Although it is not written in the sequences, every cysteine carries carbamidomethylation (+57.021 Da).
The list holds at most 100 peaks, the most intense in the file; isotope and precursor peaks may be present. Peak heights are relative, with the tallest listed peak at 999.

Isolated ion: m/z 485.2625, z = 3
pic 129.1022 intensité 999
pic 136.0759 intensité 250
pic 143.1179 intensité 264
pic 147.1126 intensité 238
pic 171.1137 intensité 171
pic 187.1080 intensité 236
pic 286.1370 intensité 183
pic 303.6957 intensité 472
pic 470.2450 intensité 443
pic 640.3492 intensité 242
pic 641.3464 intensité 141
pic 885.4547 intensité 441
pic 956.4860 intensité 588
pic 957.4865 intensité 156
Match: IGIDVAGSTGIGHTR, fairly high, 90%
Modified residues: none | Elemental formula: C61H104N20O21 | Theoretical neutral mass: 1452.7685 Da | Precursor error: -1.9 ppm | Intensity explained: 52% | Cleavages seen: 5 of 14 | Protein: Glutamine--fructose-6-phosphate aminotransferase [isomerizing] (glmS, Q8DTY0) | Position in protein: 59-73 | Taxon: Streptococcus mutans
Fragment assignments: a_2 (143.1179), b_2 (171.1137), internal-GID (286.1370), y_4 (470.2450), y_6 (640.3492), y_9 (885.4547), y_10 (956.4860), y_10+i (957.4865)

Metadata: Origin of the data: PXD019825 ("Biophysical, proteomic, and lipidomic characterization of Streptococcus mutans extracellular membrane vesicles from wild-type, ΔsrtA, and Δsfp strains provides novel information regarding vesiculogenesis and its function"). Organism of origin: Streptococcus mutans serotype C. The sample: material: cytoplasmic membrane; medium: Terleckyj defined medium; genotype: srtA deletion. For digestion, trypsin was used. The instrument in this experiment was Q Exactive HF.